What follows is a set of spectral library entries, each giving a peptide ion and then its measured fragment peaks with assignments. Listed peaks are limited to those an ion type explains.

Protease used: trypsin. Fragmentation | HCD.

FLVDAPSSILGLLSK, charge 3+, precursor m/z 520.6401
```
	147.11 [10] y1+
	216.13 [5] y2-H2O+
	233.16 [57] a2+
	234.14 [48] y2+
	261.16 [40] b2+
	284.20 [27] int. ILG
	328.19 [8] int. LVD
	329.22 [4] y3-H2O+
	347.23 [30] y3+
	399.22 [5] int. LVDA
	460.31 [7] y4+
	517.33 [100] y5+
	546.29 [28] b5+
	630.42 [78] y6+
	743.50 [8] y7+
	830.54 [18] y8+
```
Chance of being right: 99%